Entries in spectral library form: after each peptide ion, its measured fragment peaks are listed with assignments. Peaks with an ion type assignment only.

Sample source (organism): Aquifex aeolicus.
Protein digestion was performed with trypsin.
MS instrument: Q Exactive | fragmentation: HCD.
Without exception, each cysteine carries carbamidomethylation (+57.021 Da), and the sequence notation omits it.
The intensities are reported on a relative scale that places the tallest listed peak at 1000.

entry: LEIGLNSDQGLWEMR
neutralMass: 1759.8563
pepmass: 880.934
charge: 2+
mzs: [1518.74,1405.65,1388.63,1348.63,1235.55,1218.52,1217.54,1121.50,1103.49,1034.47,919.44,902.42,791.39,759.87,751.36,734.36,694.81,621.28,526.32,498.33,435.20,413.24,398.24,385.24,356.22,306.16,300.15,285.16,284.20,243.13,228.13,215.14,175.12,171.11]
intensities: [243,828,105,210,1000,162,55,602,40,331,408,95,390,84,77,103,56,406,40,74,256,264,58,80,67,268,105,50,139,950,53,369,140,125]
assignment: ["y13","y12","y12-NH3","y11","y10","y10-NH3","y10-H2O","y9","y9-H2O","y8","y7","y7-NH3","y6","y13^2","y13-NH3^2","y5","y12-NH3^2","y4","b5","a5","y3","b4","int IGLN","a4","b3","y2","int EIG","int GLN","int IGL","b2","int LN","a2","y1","int IG"]
ID confidence: 99%